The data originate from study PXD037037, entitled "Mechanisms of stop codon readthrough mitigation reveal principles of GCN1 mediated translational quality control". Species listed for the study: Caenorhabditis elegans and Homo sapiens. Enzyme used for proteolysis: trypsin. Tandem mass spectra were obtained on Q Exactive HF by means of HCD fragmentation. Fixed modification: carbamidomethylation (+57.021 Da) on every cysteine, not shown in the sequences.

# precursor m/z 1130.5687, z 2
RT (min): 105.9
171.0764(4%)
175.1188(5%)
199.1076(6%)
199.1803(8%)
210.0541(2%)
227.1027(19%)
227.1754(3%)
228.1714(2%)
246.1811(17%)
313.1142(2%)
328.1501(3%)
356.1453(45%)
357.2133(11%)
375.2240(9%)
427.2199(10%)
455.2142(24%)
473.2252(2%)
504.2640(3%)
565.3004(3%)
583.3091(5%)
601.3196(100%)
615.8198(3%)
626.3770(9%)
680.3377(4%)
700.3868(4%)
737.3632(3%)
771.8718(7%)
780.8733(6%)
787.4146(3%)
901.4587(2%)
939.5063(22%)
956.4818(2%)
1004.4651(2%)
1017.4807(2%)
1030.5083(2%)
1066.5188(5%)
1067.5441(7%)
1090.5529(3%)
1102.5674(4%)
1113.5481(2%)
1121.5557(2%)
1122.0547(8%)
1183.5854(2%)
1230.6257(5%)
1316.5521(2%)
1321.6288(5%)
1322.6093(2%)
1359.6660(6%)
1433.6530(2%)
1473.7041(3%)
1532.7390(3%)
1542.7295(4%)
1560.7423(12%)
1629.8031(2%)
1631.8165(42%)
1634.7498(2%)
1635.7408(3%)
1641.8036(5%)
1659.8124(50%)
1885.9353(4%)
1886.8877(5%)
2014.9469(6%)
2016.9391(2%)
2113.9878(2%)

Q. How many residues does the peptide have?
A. 19 amino acid residues.

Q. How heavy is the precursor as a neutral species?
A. Result 2259.123 Da; calc: (m/z − 1.00728) × 2.

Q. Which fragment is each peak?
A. y(2) (246.18), y(3) (375.22), y(4) (504.26), y(5) (601.32), y(6) (700.39), y(7) (787.41), y(8) (901.46), y(9) (1030.51), y(11) (1321.63), y(14) (1634.75), y(17)(2+) (1017.48), b(2) (227.18), b(5) (626.38), b(8) (939.51), b(9) (1102.57), b(10) (1230.63), b(10)(2+) (615.82), b(11) (1359.67), b(11)(2+) (680.34), b(12) (1473.70), b(12)(2+) (737.36), b(13) (1560.74), b(13)(2+) (780.87), b(14) (1659.81), b(17) (2014.95), y(2)-18 (228.17), y(3)-18 (357.21), y(5)-18 (583.31), y(17)-17 (2016.94), b(13)-18 (1542.73), b(13)-18(2+) (771.87), b(14)-18 (1641.80), a(2) (199.18), a(13) (1532.74), a(14) (1631.82), parent-18(2+) (1121.56), parent-17(2+) (1122.05), int(PT) (199.11), int(PE) (227.10), int(PEE) (356.15), int(VPEE) (455.21), y(14)+i (1635.74)

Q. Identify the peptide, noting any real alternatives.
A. LIGWRPTDYQENSVPEEVK [confident, 99%]

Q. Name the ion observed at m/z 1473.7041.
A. The signal at m/z 1473.7041 is annotated b(12): the first 12 residues (LIGWRPTDYQEN), charge 1+.

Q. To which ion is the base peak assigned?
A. The m/z 601.3196 peak is y(5), meaning the last 5 residues (PEEVK), charge 1+.

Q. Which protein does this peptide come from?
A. Sodium/potassium-transporting ATPase subunit beta-1 (nkb-1, Q93235, Caenorhabditis elegans), residues 198 to 216.